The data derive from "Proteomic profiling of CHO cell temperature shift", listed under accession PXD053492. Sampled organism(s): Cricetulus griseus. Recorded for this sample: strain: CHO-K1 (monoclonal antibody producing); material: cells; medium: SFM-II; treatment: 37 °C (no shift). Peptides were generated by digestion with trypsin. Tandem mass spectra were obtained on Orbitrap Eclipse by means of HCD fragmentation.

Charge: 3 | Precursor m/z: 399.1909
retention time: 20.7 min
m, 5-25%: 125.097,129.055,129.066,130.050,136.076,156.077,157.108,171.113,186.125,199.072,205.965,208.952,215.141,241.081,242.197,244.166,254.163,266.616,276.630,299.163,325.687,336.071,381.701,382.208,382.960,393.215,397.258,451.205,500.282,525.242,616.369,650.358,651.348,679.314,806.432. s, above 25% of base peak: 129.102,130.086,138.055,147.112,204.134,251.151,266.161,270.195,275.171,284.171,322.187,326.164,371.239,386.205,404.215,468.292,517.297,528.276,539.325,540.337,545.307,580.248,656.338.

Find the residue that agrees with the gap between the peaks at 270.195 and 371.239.
Subtraction gives 101.044, which matches the residue mass of threonine (T) (101.048).

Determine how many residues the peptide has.
Number of residues: 10.

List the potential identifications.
{"RLTETM(+15.99)EDGK": "98%"}

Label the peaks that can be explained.
m/z 147.112: y1 +K
m/z 204.134: y2 +G
m/z 270.195: b2 +RL
m/z 371.239: b3 +T
m/z 186.125: b3++
m/z 500.282: b4 +E
m/z 525.242: b9++
m/z 129.102: y1-H2O
m/z 130.086: y1-NH3
m/z 242.197: a2